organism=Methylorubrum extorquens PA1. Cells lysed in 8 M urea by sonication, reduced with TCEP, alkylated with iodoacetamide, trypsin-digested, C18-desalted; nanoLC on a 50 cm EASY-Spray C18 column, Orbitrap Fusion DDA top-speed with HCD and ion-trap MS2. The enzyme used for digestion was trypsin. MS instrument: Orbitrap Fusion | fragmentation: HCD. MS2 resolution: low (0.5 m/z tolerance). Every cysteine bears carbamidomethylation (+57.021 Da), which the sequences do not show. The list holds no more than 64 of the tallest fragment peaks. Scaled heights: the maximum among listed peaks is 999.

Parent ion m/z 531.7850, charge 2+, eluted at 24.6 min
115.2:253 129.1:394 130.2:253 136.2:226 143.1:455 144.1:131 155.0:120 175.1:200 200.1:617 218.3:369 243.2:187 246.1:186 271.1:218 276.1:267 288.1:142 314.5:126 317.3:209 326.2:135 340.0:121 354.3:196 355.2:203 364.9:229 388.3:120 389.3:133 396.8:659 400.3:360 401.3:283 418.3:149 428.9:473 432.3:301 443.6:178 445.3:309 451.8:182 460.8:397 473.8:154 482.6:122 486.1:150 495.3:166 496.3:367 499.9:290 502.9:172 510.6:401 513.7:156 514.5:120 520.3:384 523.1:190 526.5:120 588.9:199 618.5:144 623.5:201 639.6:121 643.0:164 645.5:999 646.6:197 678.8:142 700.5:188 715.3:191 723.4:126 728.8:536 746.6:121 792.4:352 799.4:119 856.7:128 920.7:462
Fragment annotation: 218.3 y2, 317.3 y3, 388.3 y4, 445.3 y5, 645.5 y7, 792.4 y8, 396.8 y8(2+), 432.3 y9(2+), 920.7 y10, 460.8 y10(2+), 496.3 y11(2+), 143.1 b2, 200.1 b3, 271.1 b4, 418.3 b5, 618.5 b7, 746.6 b9, 129.1 y1-18, 400.3 b5-18, 115.2 a2, 243.2 a4, 523.1 p-18(2+), 646.6 y7 M+1
Top hit: AAGAM[Oxidation]LSGAVAK (confidence 0.99)
Chemical formula: C44H79N13O15S
Calculated monoisotopic mass: 1061.5539 Da
Mass error: +1.4 ppm
Intensity explained: 49%
Backbone bonds with an ion: 9 of 11
Precursor neutral mass: 1061.555 Da
Residues whose order the peaks leave open: L6-S7, A11-K12